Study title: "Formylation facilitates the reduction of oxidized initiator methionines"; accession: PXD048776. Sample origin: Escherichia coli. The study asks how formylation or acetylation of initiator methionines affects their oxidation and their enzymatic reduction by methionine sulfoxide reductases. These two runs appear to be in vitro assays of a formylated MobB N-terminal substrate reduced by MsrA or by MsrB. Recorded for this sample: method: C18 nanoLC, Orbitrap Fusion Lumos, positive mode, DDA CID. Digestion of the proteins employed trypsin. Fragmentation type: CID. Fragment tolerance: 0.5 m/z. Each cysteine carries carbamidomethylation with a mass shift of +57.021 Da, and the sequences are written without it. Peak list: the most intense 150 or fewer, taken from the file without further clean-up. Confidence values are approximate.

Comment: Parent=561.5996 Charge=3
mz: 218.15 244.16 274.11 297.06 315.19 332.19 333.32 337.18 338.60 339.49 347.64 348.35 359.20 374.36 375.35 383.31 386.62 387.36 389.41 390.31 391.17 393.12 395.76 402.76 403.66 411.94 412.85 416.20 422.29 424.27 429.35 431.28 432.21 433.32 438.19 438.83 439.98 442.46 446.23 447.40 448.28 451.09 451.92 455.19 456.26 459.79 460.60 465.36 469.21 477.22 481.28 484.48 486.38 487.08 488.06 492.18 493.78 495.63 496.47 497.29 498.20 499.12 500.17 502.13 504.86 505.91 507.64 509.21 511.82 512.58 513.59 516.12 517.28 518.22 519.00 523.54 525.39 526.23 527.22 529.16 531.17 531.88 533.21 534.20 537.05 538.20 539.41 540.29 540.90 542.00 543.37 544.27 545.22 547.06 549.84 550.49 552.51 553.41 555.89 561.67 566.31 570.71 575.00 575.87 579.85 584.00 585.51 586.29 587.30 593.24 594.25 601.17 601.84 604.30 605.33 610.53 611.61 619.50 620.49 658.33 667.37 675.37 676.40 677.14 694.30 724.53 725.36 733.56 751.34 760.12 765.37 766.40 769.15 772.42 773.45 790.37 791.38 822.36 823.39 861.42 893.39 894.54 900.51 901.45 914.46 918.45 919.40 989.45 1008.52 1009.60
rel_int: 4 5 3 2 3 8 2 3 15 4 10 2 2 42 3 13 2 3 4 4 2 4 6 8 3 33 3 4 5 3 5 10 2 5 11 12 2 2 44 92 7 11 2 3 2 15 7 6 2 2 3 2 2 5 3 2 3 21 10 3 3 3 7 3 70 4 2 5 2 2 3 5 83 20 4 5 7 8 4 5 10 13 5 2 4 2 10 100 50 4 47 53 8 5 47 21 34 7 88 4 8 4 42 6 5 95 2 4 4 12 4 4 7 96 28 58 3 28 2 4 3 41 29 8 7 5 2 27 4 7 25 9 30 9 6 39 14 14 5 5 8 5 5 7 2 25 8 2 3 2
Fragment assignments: y2 = 218.15 | y3 = 332.19 | b3 = 337.18 | b6++ = 347.64 | b7++ = 383.31 | b8++ = 411.94 | y9++ = 431.28 | b9-H2O++ = 438.19 | y4 = 446.23 | b9++ = 447.40 | y10++ = 459.79 | y11++ or b10-H2O++ = 495.63 | b10++ = 504.86 | y5 = 517.28 | y5 iso1 = 518.22 | b11++ = 540.29 | parent-H2O+++ = 555.89 | b12++ = 584.00 | b5 = 593.24 | b5 iso1 = 594.25 | y6 = 604.30 | y6 iso1 = 605.33 | b13++ = 619.50 | y7 = 675.37 | b6 = 694.30 | b15++ = 733.56 | b7 = 765.37 | b7 iso1 = 766.40 | b16++ = 769.15 | y8 = 790.37 | y8 iso1 = 791.38 | b8 = 822.36 | b8 iso1 = 823.39 | y9 = 861.42 | b9 = 893.39 | b9 iso1 = 894.54 | y10 = 918.45 | y10 iso1 = 919.40 | y11 = 989.45 | b10 = 1008.52 | b10 iso1 = 1009.60
First choice: HAQQQTAGADASANNAK
Confidence: near certain, 99%
Could also be: none
Theoretical neutral mass: 1681.7768 Da | Precursor error: +0.1 ppm | Intensity explained: 57% | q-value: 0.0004 | From protein: Chaperone protein DnaK (dnaK, P0A6Z0) | Protein's organism: Escherichia coli | Termini: one end was not made by the enzyme